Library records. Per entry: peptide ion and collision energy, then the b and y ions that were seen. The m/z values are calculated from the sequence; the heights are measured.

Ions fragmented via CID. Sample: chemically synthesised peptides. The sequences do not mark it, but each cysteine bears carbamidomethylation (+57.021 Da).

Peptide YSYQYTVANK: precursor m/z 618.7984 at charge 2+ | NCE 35
251.103 : 194 <b2>
261.156 : 133 <y2>
266.658 : 1 <y5^2>
332.193 : 305 <y3>
348.190 : 4 <y6^2>
412.219 : 8 <y7^2>
414.166 : 64 <b3>
431.261 : 359 <y4>
493.751 : 652 <y8^2>
532.309 : 516 <y5>
537.267 : 25 <y9^2>
542.225 : 297 <b4>
695.372 : 999 <y6>
705.288 : 201 <b5>
806.336 : 181 <b6>
823.431 : 601 <y7>
905.404 : 140 <b7>
976.441 : 114 <b8>
986.494 : 784 <y8>
1073.526 : 207 <y9>
1090.484 : 77 <b9>

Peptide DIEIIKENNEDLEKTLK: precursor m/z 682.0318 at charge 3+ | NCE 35
229.118 : 75 <b2>
245.173 : 3 <y4^2>
260.197 : 7 <y2>
358.161 : 135 <b3>
361.245 : 22 <y3>
366.237 : 23 <y6^2>
421.237 : 1 <b7^2>
423.750 : 43 <y7^2>
471.245 : 107 <b4>
478.258 : 2 <b8^2>
488.271 : 10 <y8^2>
489.340 : 44 <y4>
535.280 : 9 <b9^2>
545.293 : 17 <y9^2>
584.329 : 36 <b5>
602.314 : 34 <y10^2>
618.382 : 61 <y5>
666.836 : 83 <y11^2>
712.424 : 9 <b6>
713.857 : 36 <b12^2>
730.883 : 154 <y12^2>
731.466 : 218 <y6>
787.425 : 500 <y13^2>
841.467 : 36 <b7>
842.425 : 17 <b14^2>
843.967 : 495 <y14^2>
846.493 : 106 <y7>
892.949 : 23 <b15^2>
908.489 : 999 <y15^2>
949.491 : 32 <b16^2>
955.509 : 18 <b8>
965.031 : 2 <y16^2>
975.536 : 19 <y8>
1069.552 : 13 <b9>
1089.579 : 6 <y9>
1198.595 : 14 <b10>
1203.622 : 6 <y10>
1313.622 : 19 <b11>
1332.664 : 10 <y11>
1426.706 : 3 <b12>
1460.759 : 1 <y12>
1555.749 : 3 <b13>
1573.843 : 1 <y13>

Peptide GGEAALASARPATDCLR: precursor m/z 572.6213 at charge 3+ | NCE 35
175.119 : 4 <y1>
244.093 : 29 <b3>
282.134 : 2 <y4^2>
288.203 : 5 <y2>
315.130 : 110 <b4>
332.658 : 2 <y5^2>
368.176 : 46 <y6^2>
386.167 : 219 <b5>
416.703 : 105 <y7^2>
442.733 : 702 <b10^2>
448.234 : 59 <y3>
491.259 : 14 <b11^2>
494.753 : 146 <y8^2>
499.251 : 318 <b6>
526.778 : 17 <b12^2>
530.272 : 293 <y9^2>
563.261 : 29 <y4>
609.306 : 999 <y11^2>
634.815 : 8 <b14^2>
657.320 : 170 <b8>
664.308 : 22 <y5>
665.848 : 717 <y12^2>
701.367 : 450 <y13^2>
714.830 : 8 <b15^2>
728.357 : 88 <b9>
735.345 : 17 <y6>
736.886 : 250 <y14^2>
771.372 : 43 <b16^2>
801.407 : 26 <y15^2>
832.398 : 760 <y7>
884.458 : 64 <b10>
981.511 : 1 <b11>
988.499 : 1 <y8>
1052.548 : 1 <b12>
1059.536 : 1 <y9>
1146.568 : 1 <y10>
1153.596 : 1 <b13>

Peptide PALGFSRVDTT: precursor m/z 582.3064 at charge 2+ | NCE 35
169.097 : 115 <b2>
221.113 : 53 <y2>
282.181 : 205 <b3>
296.158 : 5 <y5^2>
336.140 : 13 <y3>
339.203 : 89 <b4>
365.206 : 24 <b7^2>
413.209 : 5 <y7^2>
414.740 : 36 <b8^2>
435.209 : 13 <y4>
472.253 : 454 <b9^2>
486.271 : 165 <b5>
498.261 : 105 <y9^2>
522.777 : 484 <b10^2>
533.780 : 17 <y10^2>
573.303 : 593 <b6>
591.310 : 89 <y5>
678.342 : 443 <y6>
729.404 : 104 <b7>
825.410 : 342 <y7>
828.473 : 178 <b8>
882.432 : 999 <y8>
943.500 : 271 <b9>
995.516 : 837 <y9>
1044.547 : 48 <b10>
1066.553 : 154 <y10>

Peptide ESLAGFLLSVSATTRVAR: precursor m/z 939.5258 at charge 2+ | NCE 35
330.166 : 15 <b3>
345.224 : 29 <y3>
401.203 : 19 <b4>
458.225 : 87 <b5>
480.783 : 21 <y9^2>
501.326 : 25 <y4>
524.299 : 39 <y10^2>
580.841 : 74 <y11^2>
602.373 : 34 <y5>
605.293 : 43 <b6>
637.383 : 51 <y12^2>
703.421 : 47 <y6>
710.917 : 48 <y13^2>
718.377 : 50 <b7>
739.428 : 110 <y14^2>
767.417 : 66 <b15^2>
774.458 : 169 <y7>
774.946 : 169 <y15^2>
831.461 : 107 <b8>
831.489 : 107 <y16^2>
852.470 : 64 <b17^2>
861.490 : 128 <y8>
875.005 : 999 <y17^2>
918.493 : 282 <b9>
960.559 : 56 <y9>
1017.562 : 31 <b10>
1047.591 : 114 <y10>
1104.594 : 67 <b11>
1160.675 : 77 <y11>
1175.631 : 13 <b12>
1273.759 : 38 <y12>
1276.678 : 26 <b13>
1377.726 : 7 <b14>
1420.827 : 29 <y13>
1477.849 : 29 <y14>
1533.827 : 40 <b15>
1548.886 : 4 <y15>
1632.896 : 23 <b16>
1661.970 : 2 <y16>
1703.933 : 175 <b17>

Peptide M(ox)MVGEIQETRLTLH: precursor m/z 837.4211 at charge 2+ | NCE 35
269.161 : 18 <y2>
279.083 : 23 <b2>
370.208 : 10 <y3>
378.152 : 32 <b3>
435.173 : 21 <b4>
435.246 : 21 <y7^2>
483.293 : 14 <y4>
499.275 : 5 <y8^2>
564.216 : 38 <b5>
596.278 : 40 <b10^2>
620.338 : 28 <y10^2>
639.394 : 55 <y5>
648.849 : 36 <y11^2>
677.300 : 31 <b6>
698.383 : 66 <y12^2>
703.344 : 30 <b12^2>
740.441 : 92 <y6>
759.886 : 23 <b13^2>
805.358 : 999 <b7>
869.484 : 46 <y7>
934.401 : 18 <b8>
997.543 : 95 <y8>
1035.448 : 23 <b9>
1110.627 : 71 <y9>
1191.550 : 22 <b10>
1239.669 : 18 <y10>
1296.691 : 42 <y11>
1304.634 : 15 <b11>
1395.759 : 22 <y12>
1405.681 : 38 <b12>
1518.766 : 106 <b13>
1526.800 : 5 <y13>

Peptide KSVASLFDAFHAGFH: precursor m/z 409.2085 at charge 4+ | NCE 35
152.076 : 1 <y2^2>
156.077 : 23 <y1>
158.105 : 2 <b3^2>
190.092 : 1 <y5^3>
193.624 : 3 <b4^2>
216.106 : 3 <y4^2>
216.134 : 3 <b2>
237.140 : 51 <b5^2>
239.115 : 3 <y6^3>
262.794 : 22 <y7^3>
284.635 : 238 <y5^2>
293.682 : 90 <b6^2>
301.137 : 47 <y8^3>
303.145 : 6 <y2>
315.203 : 18 <b3>
350.159 : 999 <y9^3>
358.169 : 125 <y6^2>
360.167 : 8 <y3>
367.216 : 124 <b7^2>
386.240 : 72 <b4>
387.854 : 116 <y10^3>
393.688 : 158 <y7^2>
401.877 : 16 <b11^3>
424.729 : 33 <b8^2>
431.204 : 9 <y4>
440.544 : 9 <y12^3>
451.201 : 761 <y8^2>
460.248 : 21 <b9^2>
473.272 : 287 <b5>
473.567 : 287 <y13^3>
502.577 : 12 <y14^3>
568.263 : 84 <y5>
581.277 : 114 <y10^2>
586.356 : 375 <b6>
602.311 : 2 <b11^2>
624.793 : 40 <y11^2>
660.312 : 8 <y12^2>
666.341 : 7 <b13^2>
715.331 : 8 <y6>
733.424 : 6 <b7>
739.875 : 2 <b14^2>
753.362 : 8 <y14^2>
786.368 : 1 <y7>
848.451 : 3 <b8>
901.395 : 1 <y8>
1048.464 : 1 <y9>

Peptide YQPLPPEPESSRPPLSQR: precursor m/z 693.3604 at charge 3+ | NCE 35
292.129 : 116 <b2>
303.178 : 2 <y2>
349.203 : 2 <y6^2>
389.182 : 3 <b3>
390.210 : 2 <y3>
427.254 : 3 <y7^2>
502.266 : 52 <b4>
503.294 : 18 <y4>
514.286 : 3 <y9^2>
599.319 : 79 <b5>
600.346 : 14 <y5>
627.333 : 15 <y11^2>
739.867 : 10 <b13^2>
740.381 : 9 <y13^2>
788.394 : 5 <b14^2>
788.908 : 258 <y14^2>
845.450 : 13 <y15^2>
853.500 : 4 <y7>
888.452 : 6 <b16^2>
893.976 : 999 <y16^2>
922.467 : 3 <b8>
952.481 : 10 <b17^2>
958.005 : 11 <y17^2>
1027.564 : 1 <y9>
1156.607 : 1 <y10>
1253.660 : 1 <y11>
1381.675 : 1 <b12>

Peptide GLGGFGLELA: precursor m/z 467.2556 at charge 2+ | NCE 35
171.113 : 75 <b2>
203.139 : 264 <y2>
228.134 : 31 <b3>
285.156 : 35 <b4>
332.182 : 424 <y3>
432.224 : 999 <b5>
445.266 : 939 <y4>
489.246 : 60 <b6>
502.287 : 303 <y5>
602.330 : 414 <b7>
649.356 : 29 <y6>
706.377 : 75 <y7>
731.372 : 758 <b8>
763.398 : 61 <y8>
844.456 : 716 <b9>